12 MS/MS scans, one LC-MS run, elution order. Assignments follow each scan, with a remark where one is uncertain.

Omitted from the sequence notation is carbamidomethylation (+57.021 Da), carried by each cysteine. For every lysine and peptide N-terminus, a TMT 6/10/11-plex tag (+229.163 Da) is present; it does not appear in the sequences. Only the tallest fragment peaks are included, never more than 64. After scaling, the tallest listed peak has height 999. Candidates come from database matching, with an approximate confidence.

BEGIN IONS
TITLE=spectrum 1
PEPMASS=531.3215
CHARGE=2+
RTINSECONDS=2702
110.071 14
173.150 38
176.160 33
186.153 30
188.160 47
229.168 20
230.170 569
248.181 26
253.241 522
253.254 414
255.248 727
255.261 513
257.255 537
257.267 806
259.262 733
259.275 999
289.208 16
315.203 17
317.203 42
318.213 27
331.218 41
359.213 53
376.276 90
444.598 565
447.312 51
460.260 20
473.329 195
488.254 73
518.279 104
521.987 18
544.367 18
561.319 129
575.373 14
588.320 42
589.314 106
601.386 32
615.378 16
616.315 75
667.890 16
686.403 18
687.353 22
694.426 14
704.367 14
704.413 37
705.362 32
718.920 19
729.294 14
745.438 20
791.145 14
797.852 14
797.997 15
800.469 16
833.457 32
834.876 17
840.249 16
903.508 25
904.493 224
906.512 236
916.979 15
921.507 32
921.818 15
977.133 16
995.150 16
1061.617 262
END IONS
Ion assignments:
* 376.276 = y1 +K
* 473.329 = y2 +P
* 544.367 = y3 +A
* 601.386 = y4 +G
* 745.438 = y6 +GS
* 317.203 = b1 +S
* 518.279 = b4 +GSG
* 589.314 = b5 +A
* 289.208 = a1
* 561.319 = a5
* 230.170 = whole tag
Leading candidate: SGSGAPK 0.90
Modified residues: only the fixed ones
Chemical formula: C40[13C]8H82N10[15N]2O14

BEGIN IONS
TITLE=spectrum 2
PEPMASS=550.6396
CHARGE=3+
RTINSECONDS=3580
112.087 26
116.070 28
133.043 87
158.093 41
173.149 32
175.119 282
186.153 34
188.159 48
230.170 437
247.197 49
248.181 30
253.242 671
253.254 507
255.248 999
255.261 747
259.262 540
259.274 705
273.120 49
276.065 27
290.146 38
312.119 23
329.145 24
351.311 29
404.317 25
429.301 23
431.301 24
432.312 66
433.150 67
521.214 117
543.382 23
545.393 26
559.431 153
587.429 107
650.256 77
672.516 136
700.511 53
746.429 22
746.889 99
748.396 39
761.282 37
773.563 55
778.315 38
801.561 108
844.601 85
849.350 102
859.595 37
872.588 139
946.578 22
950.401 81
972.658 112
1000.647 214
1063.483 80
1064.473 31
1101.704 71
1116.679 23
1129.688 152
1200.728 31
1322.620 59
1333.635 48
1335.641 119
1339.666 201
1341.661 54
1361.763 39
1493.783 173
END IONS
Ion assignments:
* 175.119 = y1 +R
* 290.146 = y2 +D
* 521.214 = y4 +AC
* 650.256 = y5 +E
* 778.315 = y6 +Q
* 849.350 = y7 +A
* 950.401 = y8 +T
* 1063.483 = y9 +I
* 587.429 = b1 +K
* 700.511 = b2 +I
* 801.561 = b3 +T
* 872.588 = b4 +A
* 1000.647 = b5 +Q
* 1129.688 = b6 +E
* 1200.728 = b7 +A
* 158.093 = y1-NH3
* 273.120 = y2-NH3
* 433.150 = y3-NH3
* 761.282 = y6-NH3
* 559.431 = a1
* 672.516 = a2
* 773.563 = a3
* 844.601 = a4
* 972.658 = a5
* 1101.704 = a6
* 329.145 = AQE internal
* 112.087 = Imm-R-NH3
* 133.043 = Imm-C(cam)
* 230.170 = whole tag
Leading candidate: KITAQEACDR 0.99
Modified residues: only the fixed ones
Chemical formula: C63[13C]8H122N18[15N]2O22S
Taxon: Mytilus galloprovincialis

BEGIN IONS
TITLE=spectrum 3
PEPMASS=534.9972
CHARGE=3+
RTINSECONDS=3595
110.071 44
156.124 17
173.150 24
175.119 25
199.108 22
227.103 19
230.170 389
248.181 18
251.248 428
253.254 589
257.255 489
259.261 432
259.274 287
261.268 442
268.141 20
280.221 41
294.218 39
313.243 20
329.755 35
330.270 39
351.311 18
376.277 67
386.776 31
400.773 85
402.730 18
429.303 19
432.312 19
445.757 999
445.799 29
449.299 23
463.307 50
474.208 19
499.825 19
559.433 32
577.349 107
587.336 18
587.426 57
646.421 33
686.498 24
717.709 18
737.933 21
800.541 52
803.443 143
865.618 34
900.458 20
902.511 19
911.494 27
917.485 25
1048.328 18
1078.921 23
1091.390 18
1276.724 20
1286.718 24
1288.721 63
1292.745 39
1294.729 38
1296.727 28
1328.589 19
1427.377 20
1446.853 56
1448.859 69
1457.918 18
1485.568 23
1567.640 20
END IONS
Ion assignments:
* 376.277 = y1 +K
* 463.307 = y2 +S
* 577.349 = y3 +N
* 803.443 = y5 +PE
* 917.485 = y6 +N
* 587.426 = b1 +K
* 294.218 = b1^2
* 686.498 = b2 +V
* 800.541 = b3 +N
* 400.773 = b3^2
* 449.299 = b4^2 +P
* 900.458 = y6-NH3
* 559.433 = a1
* 230.170 = whole tag
Leading candidate: KVNPENSK 0.90
Modified residues: only the fixed ones
Chemical formula: C62[13C]12H126N15[15N]3O20
Taxon: Mytilus galloprovincialis

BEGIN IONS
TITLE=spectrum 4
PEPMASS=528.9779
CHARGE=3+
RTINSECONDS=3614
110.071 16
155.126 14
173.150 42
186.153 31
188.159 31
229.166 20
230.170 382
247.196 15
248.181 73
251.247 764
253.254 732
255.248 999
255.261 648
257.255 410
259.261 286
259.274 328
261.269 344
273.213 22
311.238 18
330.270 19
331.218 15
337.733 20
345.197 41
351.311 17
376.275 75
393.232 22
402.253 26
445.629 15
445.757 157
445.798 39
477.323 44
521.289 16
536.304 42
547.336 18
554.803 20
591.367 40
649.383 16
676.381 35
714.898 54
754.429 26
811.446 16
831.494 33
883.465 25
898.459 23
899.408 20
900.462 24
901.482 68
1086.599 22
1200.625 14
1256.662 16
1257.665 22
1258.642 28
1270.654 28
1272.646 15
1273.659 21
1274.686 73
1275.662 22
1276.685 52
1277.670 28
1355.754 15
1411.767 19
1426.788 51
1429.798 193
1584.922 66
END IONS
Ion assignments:
* 376.275 = y1 +K
* 477.323 = y2 +T
* 591.367 = y3 +N
* 754.429 = y4 +Y
* 883.465 = y5 +E
* 345.197 = b1 +D
* 831.494 = b3 +KE
* 554.803 = b5^2 +YN
* 1584.922 = p
* 230.170 = whole tag
Leading candidate: DKEYNTK 0.90
Modified residues: only the fixed ones
Chemical formula: C62[13C]12H120N13[15N]3O21
Taxon: Mytilus galloprovincialis

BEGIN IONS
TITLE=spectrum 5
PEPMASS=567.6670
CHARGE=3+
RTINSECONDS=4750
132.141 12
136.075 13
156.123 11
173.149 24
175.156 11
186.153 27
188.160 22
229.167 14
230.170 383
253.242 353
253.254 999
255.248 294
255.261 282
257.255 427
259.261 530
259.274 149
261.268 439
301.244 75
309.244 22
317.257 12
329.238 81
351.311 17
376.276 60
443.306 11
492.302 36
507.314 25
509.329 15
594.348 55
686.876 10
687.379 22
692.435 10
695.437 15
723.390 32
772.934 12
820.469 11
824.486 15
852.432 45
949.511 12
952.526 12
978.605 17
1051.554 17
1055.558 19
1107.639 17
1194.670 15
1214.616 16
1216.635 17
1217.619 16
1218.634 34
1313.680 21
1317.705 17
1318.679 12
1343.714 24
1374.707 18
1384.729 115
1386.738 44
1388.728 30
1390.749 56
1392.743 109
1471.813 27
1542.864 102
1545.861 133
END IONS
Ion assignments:
* 376.276 = y1 +K
* 507.314 = y2 +M
* 594.348 = y3 +S
* 723.390 = y4 +E
* 852.432 = y5 +E
* 686.876 = y7^2 +YK
* 329.238 = b1 +V
* 492.302 = b2 +Y
* 978.605 = b4 +KE
* 1107.639 = b5 +E
* 1194.670 = b6 +S
* 301.244 = a1
* 136.075 = Imm-Y
* 230.170 = whole tag
Leading candidate: VYKEESMK 0.90
Modified residues: only the fixed ones
Chemical formula: C68[13C]12H132N13[15N]3O21S
Taxon: Mytilus galloprovincialis

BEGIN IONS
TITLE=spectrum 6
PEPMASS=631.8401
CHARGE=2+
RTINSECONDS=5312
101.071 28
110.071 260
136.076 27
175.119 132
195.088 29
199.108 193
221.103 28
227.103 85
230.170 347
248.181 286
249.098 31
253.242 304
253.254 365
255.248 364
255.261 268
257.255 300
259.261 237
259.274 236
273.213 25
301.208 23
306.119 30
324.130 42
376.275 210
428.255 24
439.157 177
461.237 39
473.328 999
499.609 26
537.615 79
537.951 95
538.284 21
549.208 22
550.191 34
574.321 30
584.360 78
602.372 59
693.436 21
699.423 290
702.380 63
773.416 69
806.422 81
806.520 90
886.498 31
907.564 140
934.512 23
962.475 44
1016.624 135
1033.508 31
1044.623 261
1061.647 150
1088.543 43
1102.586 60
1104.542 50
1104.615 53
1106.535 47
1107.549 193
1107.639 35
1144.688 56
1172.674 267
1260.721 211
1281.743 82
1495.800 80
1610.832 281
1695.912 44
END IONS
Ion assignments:
* 175.119 = y1 +R
* 962.475 = y8
* 301.208 = b1 +A
* 461.237 = b2 +C
* 574.321 = b3 +L
* 702.380 = b4 +Q
* 773.416 = b5 +A
* 886.498 = b6 +L
* 273.213 = a1
* 101.071 = Imm-Q
* 230.170 = whole tag
Leading candidate: ACLQALSDR 0.90
Modified residues: only the fixed ones
Chemical formula: C49[13C]4H92N15[15N]O17S

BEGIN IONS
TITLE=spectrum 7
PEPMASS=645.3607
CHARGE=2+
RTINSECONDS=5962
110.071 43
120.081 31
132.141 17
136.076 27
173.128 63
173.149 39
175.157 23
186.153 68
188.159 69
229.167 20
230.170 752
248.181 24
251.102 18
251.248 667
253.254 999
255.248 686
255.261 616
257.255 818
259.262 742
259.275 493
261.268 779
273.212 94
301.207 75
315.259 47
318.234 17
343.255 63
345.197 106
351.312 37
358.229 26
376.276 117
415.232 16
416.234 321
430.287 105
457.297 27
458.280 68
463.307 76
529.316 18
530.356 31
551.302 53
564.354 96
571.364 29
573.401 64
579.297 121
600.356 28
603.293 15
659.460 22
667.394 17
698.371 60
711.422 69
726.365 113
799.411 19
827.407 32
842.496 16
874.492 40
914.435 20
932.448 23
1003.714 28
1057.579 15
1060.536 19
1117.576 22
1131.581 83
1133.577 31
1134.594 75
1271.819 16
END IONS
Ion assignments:
* 376.276 = y1 +K
* 463.307 = y2 +S
* 564.354 = y3 +T
* 711.422 = y4 +F
* 874.492 = y5 +Y
* 301.207 = b1 +A
* 416.234 = b2 +D
* 579.297 = b3 +Y
* 726.365 = b4 +F
* 827.407 = b5 +T
* 273.212 = a1
* 551.302 = a3
* 698.371 = a4
* 120.081 = Imm-F
* 136.076 = Imm-Y
* 230.170 = whole tag
Leading candidate: ADYFTSK 0.90
Modified residues: only the fixed ones
Chemical formula: C54[13C]8H94N10[15N]2O17
Taxon: Mytilus galloprovincialis

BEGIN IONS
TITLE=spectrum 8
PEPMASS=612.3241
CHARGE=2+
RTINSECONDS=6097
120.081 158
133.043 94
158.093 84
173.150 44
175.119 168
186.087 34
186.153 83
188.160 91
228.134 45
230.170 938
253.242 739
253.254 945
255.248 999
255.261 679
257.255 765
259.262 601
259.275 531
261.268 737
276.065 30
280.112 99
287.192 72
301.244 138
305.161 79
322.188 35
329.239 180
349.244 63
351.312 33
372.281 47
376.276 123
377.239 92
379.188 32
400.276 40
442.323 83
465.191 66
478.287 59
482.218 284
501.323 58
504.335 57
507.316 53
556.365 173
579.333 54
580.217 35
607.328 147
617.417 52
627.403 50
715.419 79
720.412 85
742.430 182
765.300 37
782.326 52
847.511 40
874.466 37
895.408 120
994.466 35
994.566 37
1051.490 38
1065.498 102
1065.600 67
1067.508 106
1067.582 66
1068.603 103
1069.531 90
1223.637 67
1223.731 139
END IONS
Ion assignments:
* 175.119 = y1 +R
* 322.188 = y2 +F
* 482.218 = y3 +C
* 782.326 = y6 +NAD
* 895.408 = y7 +L
* 329.239 = b1 +V
* 442.323 = b2 +L
* 556.365 = b3 +N
* 627.403 = b4 +A
* 742.430 = b5 +D
* 158.093 = y1-NH3
* 305.161 = y2-NH3
* 465.191 = y3-NH3
* 580.217 = y4-NH3
* 765.300 = y6-NH3
* 301.244 = a1
* 1223.637 = p
* 120.081 = Imm-F
* 133.043 = Imm-C(cam)
* 230.170 = whole tag
Leading candidate: VLNADCFR 0.99
Modified residues: only the fixed ones
Chemical formula: C50[13C]4H87N14[15N]O15S
Taxon: Mytilus galloprovincialis

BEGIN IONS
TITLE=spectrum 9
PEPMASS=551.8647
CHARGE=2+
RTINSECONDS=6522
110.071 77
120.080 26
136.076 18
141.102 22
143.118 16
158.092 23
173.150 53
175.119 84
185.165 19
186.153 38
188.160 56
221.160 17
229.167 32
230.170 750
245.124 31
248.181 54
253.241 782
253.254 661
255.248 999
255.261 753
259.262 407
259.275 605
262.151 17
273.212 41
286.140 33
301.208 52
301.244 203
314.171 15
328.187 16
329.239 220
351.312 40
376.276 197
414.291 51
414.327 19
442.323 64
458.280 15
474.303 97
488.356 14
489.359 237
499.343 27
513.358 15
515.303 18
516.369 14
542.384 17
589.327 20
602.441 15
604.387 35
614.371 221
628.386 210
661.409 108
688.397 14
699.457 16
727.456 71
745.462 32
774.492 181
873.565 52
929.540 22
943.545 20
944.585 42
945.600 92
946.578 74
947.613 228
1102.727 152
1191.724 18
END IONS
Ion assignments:
* 175.119 = y1 +R
* 661.409 = y5
* 774.492 = y6 +L
* 329.239 = b1 +V
* 442.323 = b2 +L
* 158.092 = y1-NH3
* 301.244 = a1
* 414.327 = a2
* 1102.727 = p
* 136.076 = Imm-Y
* 230.170 = whole tag
Leading candidate: VLLPYIR 0.85
Modified residues: only the fixed ones
Chemical formula: C51[13C]4H92N11[15N]O11
Taxon: Mytilus galloprovincialis
Likely interfering peptide: AIVDVISR (2+), giving y2 262.151, b2 414.291, y4 474.303, b3 513.358, b4 628.386, y6 688.397, b5 727.456

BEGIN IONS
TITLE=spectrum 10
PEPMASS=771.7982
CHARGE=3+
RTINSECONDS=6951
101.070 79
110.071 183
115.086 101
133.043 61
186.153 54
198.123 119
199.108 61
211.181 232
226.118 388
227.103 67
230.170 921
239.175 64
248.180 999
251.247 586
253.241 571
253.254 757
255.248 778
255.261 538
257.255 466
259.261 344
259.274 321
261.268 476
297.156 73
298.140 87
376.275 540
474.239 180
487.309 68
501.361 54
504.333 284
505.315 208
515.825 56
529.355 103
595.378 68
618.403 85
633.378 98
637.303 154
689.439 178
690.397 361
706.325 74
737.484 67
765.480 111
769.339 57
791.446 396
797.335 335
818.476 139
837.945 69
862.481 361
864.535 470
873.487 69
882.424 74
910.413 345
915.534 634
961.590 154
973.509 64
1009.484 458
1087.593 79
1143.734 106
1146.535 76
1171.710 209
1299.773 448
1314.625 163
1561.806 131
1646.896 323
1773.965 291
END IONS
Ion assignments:
* 376.275 = y1 +K
* 505.315 = y2 +E
* 618.403 = y3 +I
* 689.439 = y4 +A
* 818.476 = y5 +E
* 915.534 = y6 +P
* 864.535 = b3 +YKN
* 961.590 = b4 +P
* 1171.710 = b6 +PL
* 1299.773 = b7 +Q
* 487.309 = y2-H2O
* 1143.734 = a6
* 101.070 = Imm-Q
* 230.170 = whole tag
Leading candidate: YKNPPLQVPEAIEK 0.99
Modified residues: only the fixed ones
Chemical formula: C99[13C]12H180N21[15N]3O28
Taxon: Mytilus galloprovincialis

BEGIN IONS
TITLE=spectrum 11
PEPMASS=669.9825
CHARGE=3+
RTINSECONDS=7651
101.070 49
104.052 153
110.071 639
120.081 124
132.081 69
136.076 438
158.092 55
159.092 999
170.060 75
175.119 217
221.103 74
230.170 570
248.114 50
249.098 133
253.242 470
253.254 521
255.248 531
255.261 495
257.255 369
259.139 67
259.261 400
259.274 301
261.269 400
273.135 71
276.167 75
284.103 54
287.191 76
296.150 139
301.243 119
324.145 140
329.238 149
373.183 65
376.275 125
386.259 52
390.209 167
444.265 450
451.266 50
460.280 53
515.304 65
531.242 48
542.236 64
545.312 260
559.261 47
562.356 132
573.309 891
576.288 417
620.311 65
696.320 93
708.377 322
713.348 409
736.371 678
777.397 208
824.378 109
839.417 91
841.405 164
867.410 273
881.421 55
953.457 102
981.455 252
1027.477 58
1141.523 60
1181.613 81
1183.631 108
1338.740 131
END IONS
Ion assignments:
* 175.119 = y1 +R
* 276.167 = y2 +T
* 390.209 = y3 +N
* 576.288 = y4 +W
* 713.348 = y5 +H
* 841.405 = y6 +Q
* 1027.477 = y7 +W
* 1141.523 = y8 +N
* 329.238 = b1 +V
* 444.265 = b2 +D
* 573.309 = b3 +E
* 736.371 = b4 +Y
* 867.410 = b5 +M
* 981.455 = b6 +N
* 158.092 = y1-NH3
* 259.139 = y2-NH3
* 373.183 = y3-NH3
* 559.261 = y4-NH3
* 696.320 = y5-NH3
* 824.378 = y6-NH3
* 301.243 = a1
* 545.312 = a3
* 708.377 = a4
* 839.417 = a5
* 953.457 = a6
* 296.150 = HW-CO internal
* 324.145 = HW internal
* 101.070 = Imm-Q
* 104.052 = Imm-M
* 110.071 = Imm-H
* 136.076 = Imm-Y
* 159.092 = Imm-W
* 230.170 = whole tag
Leading candidate: VDEYMNWQHWNTR 0.99
Modified residues: only the fixed ones
Chemical formula: C87[13C]4H127N24[15N]O25S
Taxon: Mytilus galloprovincialis

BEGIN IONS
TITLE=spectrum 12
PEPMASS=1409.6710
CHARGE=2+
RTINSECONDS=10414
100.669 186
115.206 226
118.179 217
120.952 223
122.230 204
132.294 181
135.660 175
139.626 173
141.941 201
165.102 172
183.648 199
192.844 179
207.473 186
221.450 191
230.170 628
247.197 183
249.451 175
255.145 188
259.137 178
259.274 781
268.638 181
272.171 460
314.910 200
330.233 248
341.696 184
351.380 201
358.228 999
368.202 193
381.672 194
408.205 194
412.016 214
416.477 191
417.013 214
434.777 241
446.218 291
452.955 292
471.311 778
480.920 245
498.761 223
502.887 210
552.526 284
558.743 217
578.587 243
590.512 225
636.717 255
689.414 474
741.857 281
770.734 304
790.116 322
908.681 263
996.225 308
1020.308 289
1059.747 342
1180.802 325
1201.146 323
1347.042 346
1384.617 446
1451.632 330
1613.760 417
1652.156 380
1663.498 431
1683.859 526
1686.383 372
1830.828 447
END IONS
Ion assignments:
* 272.171 = y2 +PR
* 358.228 = b1 +Q
* 471.311 = b2 +L
* 689.414 = b4 +FA
* 255.145 = y2-NH3
* 330.233 = a1
* 230.170 = whole tag
Leading candidate: QLFAEWSTQDYPSVFQCTEPR 0.60

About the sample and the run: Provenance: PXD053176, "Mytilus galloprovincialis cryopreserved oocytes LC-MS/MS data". Derived from Mytilus galloprovincialis. Experimental condition: material: oocytes; multiplexed conditions: seawater control, DMSO 1.5 M, ethylene glycol 1.5 M, each cryoprotectant with flash freezing or monitored slow freezing; fraction: 5. Protein digestion was performed with trypsin. The instrument in this experiment was LTQ Orbitrap Elite.